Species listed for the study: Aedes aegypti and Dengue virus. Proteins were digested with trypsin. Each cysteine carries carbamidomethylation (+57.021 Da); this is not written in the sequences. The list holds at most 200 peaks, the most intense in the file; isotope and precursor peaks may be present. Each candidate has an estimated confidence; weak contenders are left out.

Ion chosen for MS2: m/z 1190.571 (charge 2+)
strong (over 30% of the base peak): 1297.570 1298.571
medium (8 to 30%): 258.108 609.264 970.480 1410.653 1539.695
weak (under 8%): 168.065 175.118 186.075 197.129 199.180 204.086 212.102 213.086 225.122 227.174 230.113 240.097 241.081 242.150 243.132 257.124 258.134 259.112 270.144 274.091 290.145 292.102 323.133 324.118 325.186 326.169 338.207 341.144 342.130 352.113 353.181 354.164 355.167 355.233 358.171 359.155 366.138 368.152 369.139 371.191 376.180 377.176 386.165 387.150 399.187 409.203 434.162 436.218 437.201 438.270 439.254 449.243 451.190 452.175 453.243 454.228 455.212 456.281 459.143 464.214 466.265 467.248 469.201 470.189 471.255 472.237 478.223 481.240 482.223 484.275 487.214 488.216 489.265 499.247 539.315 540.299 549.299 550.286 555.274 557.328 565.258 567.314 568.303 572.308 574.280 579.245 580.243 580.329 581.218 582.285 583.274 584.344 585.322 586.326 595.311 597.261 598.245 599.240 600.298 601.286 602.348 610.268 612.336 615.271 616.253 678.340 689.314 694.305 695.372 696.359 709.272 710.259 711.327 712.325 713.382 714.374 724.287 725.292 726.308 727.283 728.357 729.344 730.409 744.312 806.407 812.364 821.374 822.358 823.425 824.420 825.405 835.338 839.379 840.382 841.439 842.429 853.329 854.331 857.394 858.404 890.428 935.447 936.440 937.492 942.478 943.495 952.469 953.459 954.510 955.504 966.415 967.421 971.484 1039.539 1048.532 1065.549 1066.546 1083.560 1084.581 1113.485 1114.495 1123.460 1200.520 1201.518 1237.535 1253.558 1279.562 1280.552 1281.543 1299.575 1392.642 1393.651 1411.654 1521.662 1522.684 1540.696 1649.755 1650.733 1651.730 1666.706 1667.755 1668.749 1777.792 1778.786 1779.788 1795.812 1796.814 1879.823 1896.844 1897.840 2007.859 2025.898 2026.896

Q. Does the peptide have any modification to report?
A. None.

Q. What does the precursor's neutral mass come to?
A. Using (m/z − 1.00728) × 2, the mass is 2379.127 Da.

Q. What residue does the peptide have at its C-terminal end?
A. The residue is arginine (R).

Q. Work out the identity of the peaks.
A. 175.118 y1 +R; 290.145 y2 +D; 377.176 y3 +S; 478.223 y4 +T; 609.264 y5 +M; 724.287 y6 +D; 853.329 y7 +E; 966.415 y8 +L; 1113.485 y9 +F; 1200.520 y10 +S; 1297.570 y11 +P; 1410.653 y12 +I; 1539.695 y13 +E; 1667.755 y14 +Q; 1795.812 y15 +Q; 1896.844 y16 +T; 2025.898 y17 +E; 227.174 b2 +LL; 355.233 b3 +Q; 484.275 b4 +E; 585.322 b5 +T; 713.382 b6 +Q; 841.439 b7 +Q; 970.480 b8 +E; 1083.560 b9 +I; 1279.562 y11-18; 1392.642 y12-18; 1649.755 y14-18; 1650.733 y14-17; 1777.792 y15-18; 1778.786 y15-17; 1879.823 y16-17; 338.207 b3-17; 466.265 b4-18; 467.248 b4-17; 567.314 b5-18; 695.372 b6-18; 696.359 b6-17; 823.425 b7-18; 824.420 b7-17; 952.469 b8-18; 953.459 b8-17; 1065.549 b9-18; 1066.546 b9-17; 199.180 a2; 456.281 a4; 557.328 a5; 212.102 int TQ-18; 225.122 int EI-18; 230.113 int TQ; 240.097 int QE-18; 242.150 int LQ; 243.132 int EI; 257.124 int QQ; 258.108 int QE; 341.144 int QET-18; 353.181 int LQE-18; 358.171 int TQQ; 359.155 int QET; 368.152 int QQE-18; 371.191 int LQE; 386.165 int QQE; 472.237 int LQET; 487.214 int QETQ; 499.247 int QQEI; 689.314 int PSFLED; 259.112 int QE isotope; 488.216 int QETQ isotope; 586.326 b5 isotope; 610.268 y5 isotope; 725.292 y6 isotope; 854.331 y7 isotope; 967.421 y8 isotope; 971.484 b8 isotope; 1114.495 y9 isotope; 1201.518 y10 isotope; 1298.571 y11 isotope; 1299.575 y11 2nd isotope; 1393.651 y12-18 isotope; 1411.654 y12 isotope; 1540.696 y13 isotope; 1651.730 y14-17 isotope; 1668.749 y14 isotope; 1779.788 y15-17 isotope; 1796.814 y15 isotope; 1897.840 y16 isotope; 2026.896 y17 isotope

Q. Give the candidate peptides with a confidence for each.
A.
1) LLQETQQEIPSFLEDMTSDR 0.99

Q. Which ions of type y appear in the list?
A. y1, y2, y3, y4, y5, y6, y7, y8, y9, y10, y11, y12, y13, y14, y15, y16 and y17.

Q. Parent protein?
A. RNA helicase (5564860, A0A1S4F806, Aedes aegypti), residues 675 to 694; number of other genes with the same peptide: 3.

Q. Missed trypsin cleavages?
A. The peptide contains none.

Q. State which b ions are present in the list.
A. b2, b3, b4, b5, b6, b7, b8 and b9.